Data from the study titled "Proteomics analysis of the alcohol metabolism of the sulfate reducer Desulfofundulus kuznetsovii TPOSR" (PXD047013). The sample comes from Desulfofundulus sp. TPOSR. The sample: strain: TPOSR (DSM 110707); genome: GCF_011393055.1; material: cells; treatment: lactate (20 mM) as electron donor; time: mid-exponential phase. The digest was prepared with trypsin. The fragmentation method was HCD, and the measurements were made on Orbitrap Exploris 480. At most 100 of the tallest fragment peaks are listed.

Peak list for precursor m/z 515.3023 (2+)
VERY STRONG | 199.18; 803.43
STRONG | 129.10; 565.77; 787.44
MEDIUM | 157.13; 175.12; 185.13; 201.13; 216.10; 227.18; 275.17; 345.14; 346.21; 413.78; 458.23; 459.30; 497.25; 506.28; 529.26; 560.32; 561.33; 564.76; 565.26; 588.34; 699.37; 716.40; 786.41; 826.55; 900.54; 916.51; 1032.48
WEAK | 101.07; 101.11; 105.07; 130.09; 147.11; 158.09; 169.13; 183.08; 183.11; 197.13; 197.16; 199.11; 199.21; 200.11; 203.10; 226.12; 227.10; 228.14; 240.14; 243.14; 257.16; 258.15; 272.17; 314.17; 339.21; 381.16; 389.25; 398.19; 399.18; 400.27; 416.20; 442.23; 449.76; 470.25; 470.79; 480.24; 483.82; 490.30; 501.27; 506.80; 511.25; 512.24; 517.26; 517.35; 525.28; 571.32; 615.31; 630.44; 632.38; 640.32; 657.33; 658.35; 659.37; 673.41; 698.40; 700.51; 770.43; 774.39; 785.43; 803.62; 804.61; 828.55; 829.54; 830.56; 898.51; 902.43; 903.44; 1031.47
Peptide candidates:
#1 IISQELAQK	99%
Elemental formula: C45H80N12O15 | Share of listed intensity explained: 51% | Backbone bonds with an ion: 8 of 8 | Order not shown by the fragments: none
What each peak is: 147.11 is y(1); 275.17 is y(2); 346.21 is y(3); 459.30 is y(4); 588.34 is y(5); 716.40 is y(6); 803.43 is y(7); 916.51 is y(8); 227.18 is b(2); 129.10 is y(1)-18; 130.09 is y(1)-17; 257.16 is y(2)-18; 258.15 is y(2)-17; 699.37 is y(6)-17; 786.41 is y(7)-17; 898.51 is y(8)-18; 449.76 is y(8)-18^2; 199.18 is a(2); 183.11 is IS-18 internal; 200.11 is AQ internal; 201.13 is IS internal; 216.10 is SQ internal; 243.14 is EL internal; 345.14 is SQE internal; 442.23 is QELA internal; 458.23 is ISQE internal; 101.07 is Imm-Q; 101.11 is Imm-K
Further peaks fit a co-eluting peptide: AIEVPEEDEEKPR, 3+, precursor 514.26. Ions: 175.12 is y(1); 185.13 is b(2); 272.17 is y(2); 314.17 is b(3); 400.27 is y(3); 658.35 is y(5); 1031.47 is y(8)